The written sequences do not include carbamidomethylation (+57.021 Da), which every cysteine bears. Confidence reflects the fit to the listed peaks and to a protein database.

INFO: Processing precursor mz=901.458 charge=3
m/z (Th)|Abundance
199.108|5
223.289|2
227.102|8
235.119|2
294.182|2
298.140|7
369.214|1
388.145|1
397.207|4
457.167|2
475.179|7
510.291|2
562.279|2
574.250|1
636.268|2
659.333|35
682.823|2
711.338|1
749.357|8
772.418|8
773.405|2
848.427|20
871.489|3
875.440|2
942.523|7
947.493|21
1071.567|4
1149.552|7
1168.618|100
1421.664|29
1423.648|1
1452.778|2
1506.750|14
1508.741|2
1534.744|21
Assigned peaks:
294.182 y(2)
562.279 y(4)
659.333 y(5)
772.418 y(6)
871.489 y(7)
942.523 y(8)
1071.567 y(9)
1168.618 y(10)
1452.778 y(14)
636.268 b(5)
749.357 b(6)
848.427 b(7)
947.493 b(8)
1149.552 b(10)
682.823 b(13)(2+)
1421.664 b(14)
711.338 b(14)(2+)
1534.744 b(15)
1506.750 a(15)
199.108 internal PE-CO
227.102 internal PE
235.119 internal PH
298.140 internal PEA
397.207 internal GIPE
510.291 internal PEAVL
Putative peptide: NSRYDIVVSDTGGGIPEAVLPHMFK, almost certain
Mods: none | Theoretical neutral mass: 2701.3534 Da | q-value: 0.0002 | Taxon: Nitrososphaera viennensis | Residues the ladder does not order: N1-D5, S9-D10, H22-M23, F24-K25

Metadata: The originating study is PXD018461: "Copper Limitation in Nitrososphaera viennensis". The sample material stems from Nitrososphaera viennensis EN76. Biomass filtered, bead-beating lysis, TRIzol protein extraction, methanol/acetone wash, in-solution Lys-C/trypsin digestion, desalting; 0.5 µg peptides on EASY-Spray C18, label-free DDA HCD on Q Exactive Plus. Sample conditions: strain: EN76; material: cells; treatment: copper limitation (TETA chelator); time: 13 days; extract: TRIzol protein extract. The proteins underwent trypsin digestion. MS used: Q Exactive Plus. Fragments with a clear isotope pattern were recalculated as singly charged ions.